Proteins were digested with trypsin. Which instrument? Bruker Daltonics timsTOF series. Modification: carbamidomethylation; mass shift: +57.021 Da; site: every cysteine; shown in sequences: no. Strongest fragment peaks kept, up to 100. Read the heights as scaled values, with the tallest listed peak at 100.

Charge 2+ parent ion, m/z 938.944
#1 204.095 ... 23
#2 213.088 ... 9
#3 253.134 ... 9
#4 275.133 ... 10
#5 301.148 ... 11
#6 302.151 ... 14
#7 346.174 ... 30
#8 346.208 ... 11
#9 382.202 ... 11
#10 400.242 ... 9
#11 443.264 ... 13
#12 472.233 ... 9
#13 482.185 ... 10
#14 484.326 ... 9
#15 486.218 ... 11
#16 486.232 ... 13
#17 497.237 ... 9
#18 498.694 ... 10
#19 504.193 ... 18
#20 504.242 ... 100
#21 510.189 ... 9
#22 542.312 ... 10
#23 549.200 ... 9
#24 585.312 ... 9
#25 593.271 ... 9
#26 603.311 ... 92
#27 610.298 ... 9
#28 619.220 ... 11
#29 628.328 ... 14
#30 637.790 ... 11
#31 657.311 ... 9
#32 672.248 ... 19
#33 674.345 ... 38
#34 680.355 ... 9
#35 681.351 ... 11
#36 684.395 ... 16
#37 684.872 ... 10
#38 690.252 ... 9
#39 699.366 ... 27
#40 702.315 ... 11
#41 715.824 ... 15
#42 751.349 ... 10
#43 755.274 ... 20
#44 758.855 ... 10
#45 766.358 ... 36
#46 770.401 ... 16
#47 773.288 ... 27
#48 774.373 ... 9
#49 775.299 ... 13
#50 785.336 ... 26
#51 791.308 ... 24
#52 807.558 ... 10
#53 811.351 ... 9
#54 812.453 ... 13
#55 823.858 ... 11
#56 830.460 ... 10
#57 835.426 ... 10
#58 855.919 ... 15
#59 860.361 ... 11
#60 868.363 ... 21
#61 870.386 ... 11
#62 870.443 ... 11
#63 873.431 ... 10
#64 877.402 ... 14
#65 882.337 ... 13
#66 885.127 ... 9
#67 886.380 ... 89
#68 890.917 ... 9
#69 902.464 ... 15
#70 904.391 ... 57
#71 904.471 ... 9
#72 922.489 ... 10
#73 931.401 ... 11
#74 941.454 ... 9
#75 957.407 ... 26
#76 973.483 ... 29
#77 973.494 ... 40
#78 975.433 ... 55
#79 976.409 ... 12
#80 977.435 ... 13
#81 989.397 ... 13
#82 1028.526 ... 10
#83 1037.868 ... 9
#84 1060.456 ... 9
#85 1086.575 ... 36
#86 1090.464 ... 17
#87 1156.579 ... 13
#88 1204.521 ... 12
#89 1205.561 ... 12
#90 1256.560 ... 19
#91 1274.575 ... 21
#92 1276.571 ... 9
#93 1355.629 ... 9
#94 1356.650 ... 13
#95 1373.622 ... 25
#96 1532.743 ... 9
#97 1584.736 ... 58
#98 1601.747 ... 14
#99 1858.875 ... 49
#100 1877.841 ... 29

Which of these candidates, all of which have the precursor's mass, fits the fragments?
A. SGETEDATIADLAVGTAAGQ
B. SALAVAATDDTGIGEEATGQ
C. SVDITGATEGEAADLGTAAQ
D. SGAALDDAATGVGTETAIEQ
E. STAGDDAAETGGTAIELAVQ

Pick A, SGETEDATIADLAVGTAAGQ. Matched b and y ions: 18 for A, 1 for B, 0 for C, 1 for D and 0 for E.

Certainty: very high, 99%
Peaks accounted for: 204.095: y2; 275.133: y3; 301.148: int GTAA; 346.174: y4; 486.232: y6-H2O; 504.193: b5; 504.242: y6; 603.311: y7; 619.220: b6; 657.311: y8-NH3; 672.248: b7-H2O; 674.345: y8; 690.252: b7; 770.401: y9-NH3; 773.288: b8-H2O; 791.308: b8; 886.380: b9-H2O; 902.464: y10; 904.391: b9; 957.407: b10-H2O; 973.494: y11; 975.433: b10; 1086.575: y12; 1090.464: b11; 1256.560: b13-H2O; 1274.575: b13; 1355.629: b14-H2O; 1356.650: y15-NH3; 1373.622: b14; 1584.736: b17-H2O